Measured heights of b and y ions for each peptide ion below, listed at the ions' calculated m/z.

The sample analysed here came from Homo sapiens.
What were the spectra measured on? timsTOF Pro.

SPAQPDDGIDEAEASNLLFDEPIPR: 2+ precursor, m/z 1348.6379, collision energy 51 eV
    272.172 | 1000 y2
    384.188 | 539 b4
    482.309 | 404 y4
    596.267 | 356 b6
    611.351 | 586 y5
    711.294 | 750 b7
    726.378 | 115 y6
    873.446 | 433 y7
    881.400 | 452 b9
    996.427 | 740 b10
    1099.615 | 433 y9

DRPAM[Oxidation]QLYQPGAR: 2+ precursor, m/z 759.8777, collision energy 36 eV
    246.156 | 692 y2
    272.135 | 984 b2
    400.230 | 877 y4
    528.289 | 523 y5
    691.352 | 969 y6
    804.436 | 369 y7
    991.467 | 477 b8
    1079.530 | 354 y9
    1247.620 | 1000 y11

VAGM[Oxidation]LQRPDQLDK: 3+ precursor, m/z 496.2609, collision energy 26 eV
    228.134 | 376 b3
    262.140 | 711 y2
    358.185 | 463 y6^2
    375.170 | 315 b4
    375.224 | 356 y3
    436.235 | 443 y7^2
    500.265 | 490 y8^2
    503.282 | 195 y4
    556.807 | 503 y9^2
    613.322 | 248 b11^2
    616.312 | 289 b6
    630.324 | 376 y10^2
    658.835 | 651 y11^2
    670.835 | 631 b12^2
    694.354 | 1000 y12^2
    715.362 | 221 y6
    871.463 | 228 y7
    999.522 | 134 y8
    1112.552 | 67 b10
    1112.606 | 67 y9

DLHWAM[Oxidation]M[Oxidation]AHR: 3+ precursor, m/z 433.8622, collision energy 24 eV
    312.150 | 85 b5^2
    312.178 | 1000 y2
    366.177 | 873 b3
    383.215 | 813 y3
    467.705 | 813 y7^2
    530.250 | 102 y4
    552.257 | 212 b4
    623.294 | 500 b5
    677.286 | 432 y5
    748.323 | 373 y6
    770.329 | 636 b6

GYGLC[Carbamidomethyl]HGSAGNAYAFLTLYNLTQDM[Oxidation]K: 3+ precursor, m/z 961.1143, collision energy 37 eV
    409.175 | 667 y3
    537.234 | 657 y4
    537.725 | 889 b11^2
    571.282 | 495 y9^2
    573.243 | 515 b12^2
    621.805 | 616 y10^2
    638.281 | 1000 y5
    654.775 | 636 b13^2
    678.347 | 697 y11^2
    690.294 | 455 b14^2
    751.365 | 434 y6
    763.828 | 727 b15^2
    820.370 | 899 b16^2
    865.408 | 475 y7
    870.894 | 657 b17^2
    903.378 | 394 b9
    927.436 | 424 b18^2
    960.399 | 293 b10
    961.472 | 707 y16^2
    1008.967 | 616 b19^2
    1028.472 | 404 y8
    1074.442 | 424 b11
    1122.531 | 545 b21^2
    1141.556 | 293 y9
    1145.479 | 455 b12
    1173.055 | 404 b22^2
    1242.604 | 515 y10
    1294.597 | 384 b24^2
    1308.543 | 505 b13
    1368.115 | 505 b25^2

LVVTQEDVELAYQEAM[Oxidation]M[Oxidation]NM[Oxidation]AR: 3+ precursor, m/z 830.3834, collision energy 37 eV
    213.160 | 681 b2
    393.191 | 766 y3
    401.156 | 1000 y6^2
    501.196 | 532 y8^2
    507.234 | 532 y4
    541.334 | 372 b5
    654.270 | 138 y5
    670.377 | 489 b6
    682.276 | 894 y11^2
    738.818 | 372 y12^2
    785.404 | 681 b7
    801.305 | 660 y6
    872.342 | 117 y7
    884.472 | 489 b8
    1001.385 | 223 y8
    1013.515 | 128 b9
    1089.461 | 245 y18^2
    1129.443 | 213 y9
    1197.636 | 458 b11
    1363.544 | 500 y11

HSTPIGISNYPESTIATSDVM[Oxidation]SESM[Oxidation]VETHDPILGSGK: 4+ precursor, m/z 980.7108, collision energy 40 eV
    326.146 | 519 b3
    348.188 | 632 y4
    454.235 | 528 b9^2
    461.272 | 651 y5
    535.767 | 604 b10^2
    536.283 | 462 b5
    593.304 | 585 b6
    648.815 | 472 b12^2
    671.409 | 226 y7
    692.331 | 576 b13^2
    700.348 | 500 y13^2
    706.388 | 736 b7
    742.854 | 377 b14^2
    786.436 | 104 y8
    793.420 | 104 b8
    799.396 | 519 b15^2
    834.915 | 415 b16^2
    851.901 | 425 y16^2
    885.439 | 415 b17^2
    907.463 | 972 b9
    925.419 | 717 y17^2
    974.953 | 698 y18^2
    1024.542 | 773 y10
    1032.467 | 443 y19^2
    1070.526 | 283 b10
    1075.983 | 755 y20^2
    1126.506 | 670 y21^2
    1153.036 | 528 b22^2
    1162.025 | 1000 y22^2
    1218.567 | 387 y23^2
    1269.091 | 217 y24^2
    1312.607 | 217 y25^2
    1425.655 | 217 y27^2
    1484.702 | 217 b14
    1486.721 | 358 y14

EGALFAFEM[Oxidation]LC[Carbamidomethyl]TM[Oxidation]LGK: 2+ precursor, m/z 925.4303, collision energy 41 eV
    258.108 | 442 b3
    317.218 | 467 y3
    371.193 | 625 b4
    464.254 | 425 y4
    518.261 | 492 b5
    565.301 | 700 y5
    589.298 | 642 b6
    725.332 | 450 y6
    736.366 | 308 b7
    838.416 | 375 y7
    865.409 | 175 b8
    985.452 | 500 y8
    1012.444 | 233 b9
    1114.494 | 1000 y9
    1125.529 | 325 b10
    1261.562 | 83 y10
    1285.559 | 192 b11
    1332.600 | 425 y11
    1479.668 | 450 y12
    1592.752 | 608 y13

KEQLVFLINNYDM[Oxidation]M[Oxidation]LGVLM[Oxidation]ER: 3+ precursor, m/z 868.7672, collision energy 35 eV
    304.162 | 348 y2
    451.197 | 551 y3
    499.287 | 246 b4
    543.321 | 478 b9^2
    564.267 | 210 y9^2
    564.281 | 449 y4
    598.356 | 841 b5
    600.343 | 72 b10^2
    621.780 | 275 y10^2
    663.349 | 464 y5
    681.874 | 449 b11^2
    720.371 | 362 y6
    745.424 | 413 b6
    760.333 | 362 y12^2
    812.906 | 87 b13^2
    833.455 | 326 y7
    858.508 | 1000 b7
    886.423 | 398 b14^2
    930.439 | 906 y15^2
    942.965 | 841 b15^2
    971.476 | 283 b16^2
    971.592 | 413 b8
    980.490 | 80 y8
    1003.973 | 384 y16^2
    1021.010 | 181 b17^2
    1127.526 | 261 y9
    1199.678 | 80 b10
    1242.553 | 348 y10
    1362.742 | 616 b11

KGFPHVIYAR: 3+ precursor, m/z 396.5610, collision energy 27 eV
    379.719 | 311 y6^2
    409.219 | 418 y3
    428.245 | 338 y7^2
    522.303 | 1000 y4
    567.304 | 329 b5
    621.372 | 462 y5
    758.431 | 164 y6
    855.484 | 116 y7

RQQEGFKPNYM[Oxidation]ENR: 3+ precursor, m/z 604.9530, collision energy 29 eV
    271.638 | 848 b4^2
    285.167 | 551 b2
    289.162 | 427 y2
    413.226 | 377 b3
    418.204 | 225 y3
    421.677 | 493 y6^2
    470.203 | 1000 y7^2
    486.257 | 732 b8^2
    534.251 | 623 y8^2
    542.268 | 630 b4
    543.278 | 333 b9^2
    565.240 | 370 y4
    599.290 | 558 b5
    607.785 | 435 y9^2
    636.296 | 348 y10^2
    698.327 | 449 b11^2
    728.303 | 225 y5
    746.358 | 768 b6
    819.870 | 515 b13^2
    842.346 | 94 y6
    874.453 | 500 b7
    939.399 | 775 y7